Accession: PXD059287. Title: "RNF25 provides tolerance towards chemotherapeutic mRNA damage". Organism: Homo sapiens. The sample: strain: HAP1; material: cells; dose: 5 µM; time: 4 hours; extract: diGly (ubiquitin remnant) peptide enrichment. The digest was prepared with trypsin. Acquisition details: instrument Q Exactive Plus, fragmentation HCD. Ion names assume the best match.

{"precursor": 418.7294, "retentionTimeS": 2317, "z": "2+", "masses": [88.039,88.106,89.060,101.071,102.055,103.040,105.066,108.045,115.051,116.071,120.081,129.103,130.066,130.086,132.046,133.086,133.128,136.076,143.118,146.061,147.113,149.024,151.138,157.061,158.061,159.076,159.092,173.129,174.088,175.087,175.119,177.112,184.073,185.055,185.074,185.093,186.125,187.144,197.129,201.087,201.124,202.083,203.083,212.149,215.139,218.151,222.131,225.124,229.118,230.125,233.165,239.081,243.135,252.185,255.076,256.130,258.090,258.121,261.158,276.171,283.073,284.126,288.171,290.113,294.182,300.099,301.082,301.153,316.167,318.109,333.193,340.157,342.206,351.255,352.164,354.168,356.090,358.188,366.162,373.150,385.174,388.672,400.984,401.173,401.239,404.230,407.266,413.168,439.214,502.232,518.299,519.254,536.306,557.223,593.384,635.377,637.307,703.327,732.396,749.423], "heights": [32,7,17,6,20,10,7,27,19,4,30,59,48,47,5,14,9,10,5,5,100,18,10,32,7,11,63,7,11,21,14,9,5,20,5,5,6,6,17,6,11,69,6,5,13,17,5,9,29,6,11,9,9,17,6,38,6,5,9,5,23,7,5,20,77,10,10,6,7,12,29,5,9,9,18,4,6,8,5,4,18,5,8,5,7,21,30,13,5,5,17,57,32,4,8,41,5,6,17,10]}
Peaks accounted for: y1 (147.11), y2 (294.18), y3 (407.27), y4 (536.31), y5 (635.38), y6 (749.42), b2 (202.08), b3 (301.15), y1-H2O (129.10), y1-NH3 (130.09), y2-H2O (276.17), y4-H2O (518.30), y6-NH3 (732.40), b2-H2O (184.07), b2-NH3 (185.06), b3-NH3 (284.13), b4-NH3 (413.17), a2 (174.09), VEI internal (342.21), E immonium (102.06), F immonium (120.08), b2 isotope (203.08)
Suggested sequence: SNVEIFK
Reliability: 99%
Formula: C38H61N9O12
Monoisotopic mass: 835.4440 Da
Mass error: +0.3 ppm
Explained intensity: 39%
Bonds covered: 6 of 6
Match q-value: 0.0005
Organism: Homo sapiens
Measured neutral mass: 835.444 Da
Stretches of unproven order: none